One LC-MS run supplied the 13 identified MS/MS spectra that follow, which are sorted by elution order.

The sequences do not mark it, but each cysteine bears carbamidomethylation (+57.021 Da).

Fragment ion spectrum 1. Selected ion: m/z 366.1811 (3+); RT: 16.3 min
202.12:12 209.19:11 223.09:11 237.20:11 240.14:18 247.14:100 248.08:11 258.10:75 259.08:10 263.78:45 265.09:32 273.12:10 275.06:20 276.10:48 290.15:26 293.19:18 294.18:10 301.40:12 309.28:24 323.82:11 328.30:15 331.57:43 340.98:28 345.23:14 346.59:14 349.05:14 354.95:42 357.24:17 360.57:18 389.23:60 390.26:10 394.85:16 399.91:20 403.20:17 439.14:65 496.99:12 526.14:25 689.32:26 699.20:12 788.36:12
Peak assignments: 389.23 y3 | 263.78 y4 2+ | 354.95 b6 2+ | 689.32 y5 | 290.15 y2 | 526.14 y4 | 309.28 b3 or y7 3+ | 394.85 y6 2+ | 345.23 y5 2+ | 788.36 y6 | 273.12 y2-NH3 | 390.26 y3 iso1
Suggested sequence: NGHVYHVDR
Confidence: 99%
PTMs: none; Calculated monoisotopic mass: 1095.5210 Da; Bonds covered: 5 of 8; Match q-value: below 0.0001; Source protein: Putative ABC transporter substrate-binding lipoprotein YhfQ (yhfQ, C0SP94)

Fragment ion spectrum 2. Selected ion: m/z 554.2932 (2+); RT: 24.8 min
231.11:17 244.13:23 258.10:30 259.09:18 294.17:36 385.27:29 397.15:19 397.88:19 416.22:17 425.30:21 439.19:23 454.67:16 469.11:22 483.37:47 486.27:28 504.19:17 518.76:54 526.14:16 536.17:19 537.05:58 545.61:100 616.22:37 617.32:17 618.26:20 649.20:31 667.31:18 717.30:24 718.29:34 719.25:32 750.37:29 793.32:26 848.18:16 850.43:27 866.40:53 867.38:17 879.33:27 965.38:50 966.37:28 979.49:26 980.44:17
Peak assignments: 545.61 p-H2O 2+ | 518.76 y9 2+ | 965.38 y8 | 483.37 y8 2+ | 294.17 y2 | 966.37 y8 iso1 | 793.32 y6 | 397.15 y6 2+ | 667.31 b7-H2O | 416.22 b5 | 454.67 y7 2+
Suggested sequence: AAGDTLREFK
Confidence: 99%
PTMs: none; Calculated monoisotopic mass: 1106.5720 Da; Bonds covered: 6 of 9; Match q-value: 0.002; Source protein: Sec-independent protein translocase protein TatAy (tatAy, O05522)

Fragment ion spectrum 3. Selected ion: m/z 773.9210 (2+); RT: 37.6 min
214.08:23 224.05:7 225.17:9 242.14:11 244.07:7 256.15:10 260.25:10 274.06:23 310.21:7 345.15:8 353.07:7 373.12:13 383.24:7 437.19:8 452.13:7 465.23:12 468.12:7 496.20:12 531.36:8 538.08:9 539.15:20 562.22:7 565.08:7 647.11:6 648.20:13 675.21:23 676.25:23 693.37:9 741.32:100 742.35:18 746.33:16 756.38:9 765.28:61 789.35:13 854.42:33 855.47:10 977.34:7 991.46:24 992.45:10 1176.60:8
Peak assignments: 741.32 y6 | 765.28 p-H2O 2+ | 854.42 y7 | 991.46 y8 | 214.08 a2 | 675.21 b6-H2O | 539.15 b5-NH3 | 742.35 y6 iso1 | 789.35 b7-NH3 | 496.20 y8 2+ | 242.14 b2 | 855.47 y7 iso1 | 992.45 y8 iso1 | 693.37 b6 | 538.08 b5-H2O | 225.17 b2-NH3 | 1176.60 y10 | 531.36 y4 | 452.13 b8 2+ | 353.07 b3-H2O | 224.05 b2-H2O | 468.12 b4-NH3
Suggested sequence: QIENAHLPIQLDR
Confidence: 99%
PTMs: none; Calculated monoisotopic mass: 1545.8263 Da; Bonds covered: 7 of 12; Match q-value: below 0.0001; Source protein: Multidrug resistance ABC transporter ATP-binding/permease protein BmrA (bmrA, O06967)

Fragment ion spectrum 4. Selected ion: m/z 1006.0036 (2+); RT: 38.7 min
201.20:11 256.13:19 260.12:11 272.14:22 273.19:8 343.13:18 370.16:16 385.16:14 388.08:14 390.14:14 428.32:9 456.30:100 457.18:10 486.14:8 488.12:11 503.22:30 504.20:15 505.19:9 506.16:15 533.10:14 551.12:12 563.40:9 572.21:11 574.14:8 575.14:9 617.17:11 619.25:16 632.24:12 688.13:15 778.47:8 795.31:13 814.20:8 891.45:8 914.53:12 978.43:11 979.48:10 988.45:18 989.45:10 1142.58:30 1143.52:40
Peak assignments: 456.30 b5 | 503.22 y4 | 1142.58 y9 | 256.13 b3 | 988.45 b9-H2O or y8-NH3 | 619.25 b6 | 390.14 y3 | 385.16 b4 | 795.31 y6 | 632.24 y5 | 572.21 y9 2+ | 978.43 a9 | 457.18 b5 iso1 | 486.14 y4-NH3 | 778.47 y12 2+ | 891.45 y7-NH3
Suggested sequence: LAAEAYSYHPLYEIQSR
Confidence: 99%
PTMs: none; Calculated monoisotopic mass: 2009.9847 Da; Bonds covered: 9 of 16; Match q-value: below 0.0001; Source protein: Plipastatin synthase subunit D (ppsD, P94459)

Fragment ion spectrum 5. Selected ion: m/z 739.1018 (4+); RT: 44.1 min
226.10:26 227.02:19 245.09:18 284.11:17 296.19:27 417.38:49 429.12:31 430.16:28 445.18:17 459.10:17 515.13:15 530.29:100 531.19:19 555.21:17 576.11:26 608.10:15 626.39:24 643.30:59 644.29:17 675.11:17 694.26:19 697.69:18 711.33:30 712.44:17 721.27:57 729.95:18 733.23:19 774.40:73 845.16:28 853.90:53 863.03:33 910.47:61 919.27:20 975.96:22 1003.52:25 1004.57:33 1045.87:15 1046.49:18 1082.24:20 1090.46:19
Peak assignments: 530.29 y4 | 774.40 y6 | 910.47 b17-H2O 2+ | 643.30 y5 | 853.90 b16-H2O 2+ | 417.38 y3 | 863.03 b16 2+ | 1004.57 b19 2+ | 1003.52 y9 | 626.39 y5-NH3 | 975.96 b18 2+ | 919.27 b17 2+ | 1090.46 b21 2+ | 733.23 b13 2+ | 694.26 b7-H2O or y13 2+ | 531.19 y4 iso1 | 644.29 y5 iso1
Suggested sequence: VDGTMHACGHDFHTASIIGTAMLLNQR
Confidence: 90%
PTMs: only the fixed ones; Calculated monoisotopic mass: 2952.3793 Da; Bonds covered: 9 of 26; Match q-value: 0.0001; Source protein: N-acetylcysteine deacetylase (scmP, P54955)

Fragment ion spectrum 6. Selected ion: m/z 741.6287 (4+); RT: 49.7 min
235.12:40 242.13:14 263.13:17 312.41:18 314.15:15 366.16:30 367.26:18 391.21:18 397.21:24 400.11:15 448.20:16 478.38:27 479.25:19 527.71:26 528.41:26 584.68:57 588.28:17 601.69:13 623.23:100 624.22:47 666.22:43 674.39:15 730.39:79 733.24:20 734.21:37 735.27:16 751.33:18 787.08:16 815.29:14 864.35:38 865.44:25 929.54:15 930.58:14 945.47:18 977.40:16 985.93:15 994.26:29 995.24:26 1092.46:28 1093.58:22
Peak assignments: 623.23 y5 | 584.68 b10 2+ | 624.22 y5 iso1 | 666.22 b11 2+ | 864.35 y7 | 366.16 b3 | 994.26 b17 2+ | 478.38 b8 2+ | 527.71 b9 2+ | 865.44 y7 iso1 | 397.21 y3 | 751.33 y6 | 312.41 y5 2+ | 977.40 y8 | 929.54 b16 2+ | 815.29 b14 2+
Suggested sequence: DLHLPNHQVLYQLGNDELLQPESYK
Confidence: 99%
PTMs: none; Calculated monoisotopic mass: 2962.4825 Da; Bonds covered: 12 of 24; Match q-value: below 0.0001; Source protein: Asparagine synthetase [glutamine-hydrolyzing] 2 (asnH, P42113)

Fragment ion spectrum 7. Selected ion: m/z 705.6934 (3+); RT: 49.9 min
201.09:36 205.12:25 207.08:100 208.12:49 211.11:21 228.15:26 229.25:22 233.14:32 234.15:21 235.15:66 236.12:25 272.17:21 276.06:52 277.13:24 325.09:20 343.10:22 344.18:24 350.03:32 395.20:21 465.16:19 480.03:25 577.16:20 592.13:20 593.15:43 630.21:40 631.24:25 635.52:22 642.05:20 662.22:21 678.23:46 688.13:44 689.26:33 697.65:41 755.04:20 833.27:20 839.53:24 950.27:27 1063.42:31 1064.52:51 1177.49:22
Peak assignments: 276.06 b3 | 1064.52 y10 | 697.65 y14 2+ | 630.21 y6 | 205.12 b2 | 662.22 y13 2+ | 395.20 a4 | 755.04 y15 2+
Suggested sequence: GFAFLADASGNLLAHPSNQGK
Confidence: 90%
PTMs: none; Calculated monoisotopic mass: 2114.0545 Da; Bonds covered: 7 of 20; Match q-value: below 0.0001; Source protein: Methyl-accepting chemotaxis protein McpC (mcpC, P54576)

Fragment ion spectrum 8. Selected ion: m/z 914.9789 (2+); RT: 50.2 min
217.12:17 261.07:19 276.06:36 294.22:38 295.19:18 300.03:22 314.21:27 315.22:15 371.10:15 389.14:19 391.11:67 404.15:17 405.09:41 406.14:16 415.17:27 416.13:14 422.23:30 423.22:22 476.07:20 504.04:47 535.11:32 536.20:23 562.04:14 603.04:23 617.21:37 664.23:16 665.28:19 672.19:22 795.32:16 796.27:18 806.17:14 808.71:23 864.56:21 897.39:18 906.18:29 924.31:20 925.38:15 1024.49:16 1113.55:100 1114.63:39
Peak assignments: 1113.55 y11 | 391.11 b3 | 504.04 b4 | 1114.63 y11 iso1 | 617.21 b5 | 276.06 b2 | 906.18 p-H2O 2+ | 415.17 y4-NH3 | 476.07 a4 | 796.27 b7-NH3 | 795.32 b7-H2O
Suggested sequence: DCDILVPAAISNQITAK
Confidence: 90%
PTMs: only the fixed ones; Calculated monoisotopic mass: 1827.9400 Da; Bonds covered: 5 of 16; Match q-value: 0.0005; Source protein: Catabolic NAD-specific glutamate dehydrogenase RocG (rocG, P39633)

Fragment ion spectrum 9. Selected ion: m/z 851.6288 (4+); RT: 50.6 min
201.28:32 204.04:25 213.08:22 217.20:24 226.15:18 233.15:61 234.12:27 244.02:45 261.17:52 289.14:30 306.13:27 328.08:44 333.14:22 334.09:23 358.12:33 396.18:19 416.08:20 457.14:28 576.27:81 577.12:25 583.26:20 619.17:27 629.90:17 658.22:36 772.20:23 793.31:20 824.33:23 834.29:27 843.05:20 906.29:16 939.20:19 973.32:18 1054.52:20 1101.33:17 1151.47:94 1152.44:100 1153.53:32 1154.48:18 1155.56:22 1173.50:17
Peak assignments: 1151.47 y9 or b10 | 576.27 b10 2+ or y9 2+ | 244.02 b2 | 658.22 b6 | 358.12 b3 | 457.14 b4 | 824.33 y6 | 333.14 y2 | 583.26 y4 | 1054.52 y8 | 906.29 b16-H2O 2+
Suggested sequence: NENVSNPMQHYDLSEAPYYPDDLQSYWK
Confidence: 90%
PTMs: none; Calculated monoisotopic mass: 3402.4775 Da; Bonds covered: 8 of 27; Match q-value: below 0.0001; Source protein: Uncharacterized protein YxbC (yxbC, P46327)

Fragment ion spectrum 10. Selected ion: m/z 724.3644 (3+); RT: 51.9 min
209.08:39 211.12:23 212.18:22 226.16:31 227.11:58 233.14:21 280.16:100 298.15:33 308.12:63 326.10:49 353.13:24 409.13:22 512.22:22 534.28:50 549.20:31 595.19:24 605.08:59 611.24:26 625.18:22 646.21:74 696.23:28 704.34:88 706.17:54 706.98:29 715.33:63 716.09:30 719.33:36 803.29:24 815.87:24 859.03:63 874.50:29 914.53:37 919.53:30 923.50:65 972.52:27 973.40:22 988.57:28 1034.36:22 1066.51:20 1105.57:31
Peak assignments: 704.34 y6 | 923.50 y16 2+ | 308.12 b3-H2O | 859.03 y15 2+ | 227.11 b2 | 534.28 y4 | 326.10 b3 | 209.08 b2-H2O | 298.15 a3 | 874.50 y8 | 988.57 y9 | 815.87 y14 2+
Suggested sequence: (ac)-PSVESFELDHNAVVAPYVR
Confidence: 99%
PTMs: acetylation on the N-terminus; Calculated monoisotopic mass: 2170.0695 Da; Bonds covered: 8 of 18; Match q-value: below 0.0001; Source protein: S-ribosylhomocysteine lyase (luxS, O34667)

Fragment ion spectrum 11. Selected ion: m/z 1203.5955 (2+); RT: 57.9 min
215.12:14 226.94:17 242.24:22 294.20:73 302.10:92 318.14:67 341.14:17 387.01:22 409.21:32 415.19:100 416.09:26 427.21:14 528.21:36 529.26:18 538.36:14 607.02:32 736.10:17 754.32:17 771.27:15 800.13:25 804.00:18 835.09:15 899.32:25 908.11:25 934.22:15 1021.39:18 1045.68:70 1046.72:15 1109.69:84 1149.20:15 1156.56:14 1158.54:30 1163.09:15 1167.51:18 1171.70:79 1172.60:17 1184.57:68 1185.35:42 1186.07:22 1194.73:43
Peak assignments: 415.19 b4 | 302.10 b3 | 1109.69 y9 | 294.20 y2 | 1184.57 b10 | 1194.73 p-H2O 2+ | 528.21 b5 | 409.21 y3 | 416.09 b4 iso1 | 899.32 y7 | 1167.51 b10-NH3 | 804.00 b14 2+ | 754.32 b7-NH3 | 771.27 b7 | 1156.56 a10
Suggested sequence: TAEIINEYLHLPIVEM(ox)DDFK
Confidence: 99%
PTMs: oxidation on M16; Calculated monoisotopic mass: 2405.1825 Da; Bonds covered: 10 of 19; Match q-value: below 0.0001; Source protein: Uncharacterized phosphatase PhoE (phoE, O07617)

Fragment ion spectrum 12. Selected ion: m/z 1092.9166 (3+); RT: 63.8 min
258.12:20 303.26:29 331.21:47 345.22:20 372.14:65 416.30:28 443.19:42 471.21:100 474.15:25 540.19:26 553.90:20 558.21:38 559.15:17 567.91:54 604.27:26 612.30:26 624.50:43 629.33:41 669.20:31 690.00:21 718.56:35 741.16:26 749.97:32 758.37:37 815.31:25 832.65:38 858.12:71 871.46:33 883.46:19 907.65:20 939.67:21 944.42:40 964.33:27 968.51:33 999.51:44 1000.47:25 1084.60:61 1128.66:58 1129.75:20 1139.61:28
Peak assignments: 567.91 b10 2+ | 331.21 y3 | 624.50 b11 2+ | 832.65 b15 2+ or y24 3+ | 718.56 b13 2+ | 968.51 b18 2+ | 669.20 b6 | 604.27 y6 | 612.30 b5 | 690.00 b12 2+ | 939.67 b17 2+
Suggested sequence: DRNIIGLQSHLMGLDTLGLNDVLAITGDPSK
Confidence: 90%
PTMs: none; Calculated monoisotopic mass: 3275.7184 Da; Bonds covered: 10 of 30; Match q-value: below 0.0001; Source protein: Bifunctional homocysteine S-methyltransferase/5,10-methylenetetrahydrofolate reductase (yitJ, O06745)

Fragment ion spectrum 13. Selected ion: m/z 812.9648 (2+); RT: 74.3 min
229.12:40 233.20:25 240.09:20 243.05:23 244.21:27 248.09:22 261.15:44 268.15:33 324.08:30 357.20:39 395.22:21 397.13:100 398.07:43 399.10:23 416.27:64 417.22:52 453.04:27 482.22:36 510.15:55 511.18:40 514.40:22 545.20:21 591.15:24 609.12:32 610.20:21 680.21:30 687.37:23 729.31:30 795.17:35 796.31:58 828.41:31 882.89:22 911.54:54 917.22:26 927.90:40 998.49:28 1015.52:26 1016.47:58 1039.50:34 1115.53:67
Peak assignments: 609.12 b6-H2O | 828.41 y8 | 729.31 y7 | 324.08 b3 | 680.21 b7-H2O | 998.49 y10 | 453.04 b4 | 243.05 y2-NH3 | 545.20 y5
Suggested sequence: (pyro)-QIVESSAVVAILGDLK
Confidence: 90%
PTMs: cyclisation to pyroglutamate on the N-terminus; Calculated monoisotopic mass: 1623.9083 Da; Bonds covered: 6 of 15; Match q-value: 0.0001; Source protein: Putative NAD(P)H nitroreductase YodC (yodC, P81102)

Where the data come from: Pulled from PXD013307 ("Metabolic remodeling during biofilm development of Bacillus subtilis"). Taxon: Bacillus subtilis subsp. subtilis NCIB 3610 = ATCC 6051 = DSM 10. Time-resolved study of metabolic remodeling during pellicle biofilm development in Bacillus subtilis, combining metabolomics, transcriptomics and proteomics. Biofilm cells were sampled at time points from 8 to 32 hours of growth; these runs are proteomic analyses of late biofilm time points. Recorded for this sample: strain: NCIB 3610; material: pellicle biofilm cells; time: 28 h. Proteolytic enzyme: trypsin. Fragment ions were generated by HCD. The fragment scans are low resolution (about ±0.5 m/z).